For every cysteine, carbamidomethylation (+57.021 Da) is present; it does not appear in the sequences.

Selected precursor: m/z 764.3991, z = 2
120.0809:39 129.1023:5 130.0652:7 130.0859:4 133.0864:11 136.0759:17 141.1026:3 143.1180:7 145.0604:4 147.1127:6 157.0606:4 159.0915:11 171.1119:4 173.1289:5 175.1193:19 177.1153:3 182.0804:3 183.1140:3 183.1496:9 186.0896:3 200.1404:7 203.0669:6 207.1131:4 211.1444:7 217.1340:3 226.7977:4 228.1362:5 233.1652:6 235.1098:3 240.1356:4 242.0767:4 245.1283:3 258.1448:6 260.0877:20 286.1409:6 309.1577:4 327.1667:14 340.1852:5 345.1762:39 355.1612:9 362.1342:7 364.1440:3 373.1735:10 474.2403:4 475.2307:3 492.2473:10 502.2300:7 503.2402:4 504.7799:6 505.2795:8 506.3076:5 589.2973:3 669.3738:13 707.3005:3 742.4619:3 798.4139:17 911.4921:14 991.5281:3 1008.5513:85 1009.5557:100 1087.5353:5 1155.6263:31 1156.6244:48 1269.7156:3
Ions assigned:
175.1193	y1 +R
506.3076	y4 +ALF
669.3738	y5 +Y
798.4139	y6 +E
911.4921	y7 +I
1008.5513	y8 +P
504.7799	y8^2
1155.6263	y9 +F
203.0669	b2 +SN(+0.98)
260.0877	b3 +G
373.1735	b4 +I
991.5281	y8-NH3
242.0767	b3-H2O
355.1612	b4-H2O
502.2300	b5-H2O
345.1762	a4
143.1180	internal GI-CO
171.1119	internal GI
183.1496	internal PI-CO
207.1131	internal YA-CO
211.1444	internal PI
217.1340	internal FP-CO
235.1098	internal YA
245.1283	internal FP
286.1409	internal N(+0.98)GI
340.1852	internal PIE
120.0809	imm F
136.0759	imm Y
505.2795	y8^2 isotope
1009.5557	y8 isotope
Interpretation: SN(+0.98)GIFPIEYALFR
Certainty: high, 99%
Mods: deamidation on N2; Chemical formula: C73H106N16O20; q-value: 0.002; Protein: Glucan endo-1,3-beta-glucosidase 4-like (OLEA9_A109095, A0A8S0S6V7); Protein positions: 13-25; Order not fixed by the main ion series: S1-N2, A10-F12

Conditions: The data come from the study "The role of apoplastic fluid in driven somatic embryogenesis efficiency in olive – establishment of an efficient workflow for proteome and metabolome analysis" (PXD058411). Origin (species): Olea europaea subsp. europaea. The protease used was trypsin. Instrument of acquisition: Orbitrap Exploris 240.